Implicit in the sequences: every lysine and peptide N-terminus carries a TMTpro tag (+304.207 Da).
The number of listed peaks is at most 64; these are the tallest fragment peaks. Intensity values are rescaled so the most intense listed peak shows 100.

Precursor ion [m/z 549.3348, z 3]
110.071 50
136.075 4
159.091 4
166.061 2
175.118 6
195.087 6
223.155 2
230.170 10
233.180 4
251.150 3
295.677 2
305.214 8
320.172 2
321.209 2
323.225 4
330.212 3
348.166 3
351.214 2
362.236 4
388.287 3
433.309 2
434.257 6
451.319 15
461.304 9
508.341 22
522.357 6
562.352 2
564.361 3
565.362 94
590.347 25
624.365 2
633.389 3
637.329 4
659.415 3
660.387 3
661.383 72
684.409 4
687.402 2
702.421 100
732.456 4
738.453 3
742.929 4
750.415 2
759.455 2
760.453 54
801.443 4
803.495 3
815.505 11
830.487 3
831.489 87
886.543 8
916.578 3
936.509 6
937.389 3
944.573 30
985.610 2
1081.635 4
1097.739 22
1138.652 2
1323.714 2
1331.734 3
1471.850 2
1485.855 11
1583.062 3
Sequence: GVEAVAIHGGK - 99%
Formula: C61[13C]14H126N16[15N]4O20
Monoisotopic mass: 1644.9808 Da
Precursor error: +1.1 ppm
Bonds covered: 10 of 10
Source protein: Probable ATP-dependent RNA helicase DDX41 (Ddx41, Q91VN6)
Neutral mass: 1644.983 Da
Assignments: 110.071 -> imm. H | 195.087 -> HG internal | 223.155 -> IH-CO internal | 251.150 -> IH internal | 305.214 -> whole tag | 362.236 -> b1 | 433.309 -> a2 | 451.319 -> y1 | 461.304 -> b2 | 508.341 -> y2 | 562.352 -> a3 | 565.362 -> y3 | 590.347 -> b3 | 633.389 -> a4 | 661.383 -> b4 | 684.409 -> y4-H2O | 702.421 -> y4 | 732.456 -> a5 | 760.453 -> b5 | 803.495 -> a6 | 815.505 -> y5 | 831.489 -> b6 | 886.543 -> y6 | 916.578 -> a7 | 944.573 -> b7 | 985.610 -> y7 | 1081.635 -> b8 | 1138.652 -> b9

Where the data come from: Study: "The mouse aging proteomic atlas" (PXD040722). The origin of the sample is Mus musculus. Conditions of this sample: strain: C57BL/6J; genotype: wild type; mixed in run: ages 6, 15, 24 and 30 months. The proteins underwent trypsin digestion. Measurements were performed with Orbitrap Fusion Lumos as the instrument.